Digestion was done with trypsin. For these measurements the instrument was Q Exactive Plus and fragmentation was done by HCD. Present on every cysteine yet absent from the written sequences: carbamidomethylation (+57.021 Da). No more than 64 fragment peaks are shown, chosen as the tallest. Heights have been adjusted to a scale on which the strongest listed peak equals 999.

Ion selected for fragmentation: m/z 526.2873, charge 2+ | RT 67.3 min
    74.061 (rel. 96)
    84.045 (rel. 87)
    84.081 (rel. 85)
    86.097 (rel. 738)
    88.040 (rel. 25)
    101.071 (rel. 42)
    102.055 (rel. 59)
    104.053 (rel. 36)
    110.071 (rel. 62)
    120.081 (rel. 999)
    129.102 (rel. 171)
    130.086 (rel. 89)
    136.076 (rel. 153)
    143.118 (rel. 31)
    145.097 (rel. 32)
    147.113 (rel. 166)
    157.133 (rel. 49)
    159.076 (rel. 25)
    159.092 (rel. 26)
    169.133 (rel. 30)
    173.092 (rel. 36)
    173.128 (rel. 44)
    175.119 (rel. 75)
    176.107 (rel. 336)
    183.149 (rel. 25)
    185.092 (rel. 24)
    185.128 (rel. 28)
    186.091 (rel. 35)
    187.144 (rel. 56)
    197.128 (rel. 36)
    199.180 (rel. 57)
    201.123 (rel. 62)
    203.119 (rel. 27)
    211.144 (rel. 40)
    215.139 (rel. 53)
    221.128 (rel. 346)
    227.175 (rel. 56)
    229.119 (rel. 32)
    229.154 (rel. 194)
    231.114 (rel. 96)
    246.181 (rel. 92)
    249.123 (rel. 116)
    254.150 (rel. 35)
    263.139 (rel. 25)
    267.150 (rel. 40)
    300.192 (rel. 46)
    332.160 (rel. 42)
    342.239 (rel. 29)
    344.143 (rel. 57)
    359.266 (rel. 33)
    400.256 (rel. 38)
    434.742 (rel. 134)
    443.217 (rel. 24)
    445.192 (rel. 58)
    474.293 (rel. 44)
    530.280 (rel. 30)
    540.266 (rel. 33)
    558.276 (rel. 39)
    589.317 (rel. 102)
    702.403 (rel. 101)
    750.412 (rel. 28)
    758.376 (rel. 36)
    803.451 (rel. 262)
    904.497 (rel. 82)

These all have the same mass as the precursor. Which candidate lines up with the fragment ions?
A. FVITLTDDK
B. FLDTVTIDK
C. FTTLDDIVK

C; FTTLDDIVK.

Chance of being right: 99%
Interpreted peaks: [(120.081, "imm(F)"), (86.097, "imm(L/I)"), (221.128, "a2"), (803.451, "y7"), (229.154, "y2-NH3"), (129.102, "y1-H2O"), (147.113, "y1"), (249.123, "b2"), (589.317, "y5"), (702.403, "y6"), (74.061, "imm(T)"), (231.114, "b2-H2O"), (246.181, "y2"), (130.086, "y1-NH3"), (84.081, "imm(K-NH3)"), (904.497, "y8"), (201.123, "int. LD-CO"), (445.192, "int. TLDD"), (344.143, "int. LDD"), (187.144, "int. TL-CO"), (215.139, "int. TL"), (474.293, "y4"), (332.160, "b3-H2O"), (197.128, "int. TL-H2O"), (359.266, "y3"), (229.119, "int. LD"), (342.239, "y3-NH3"), (88.040, "imm(D)")]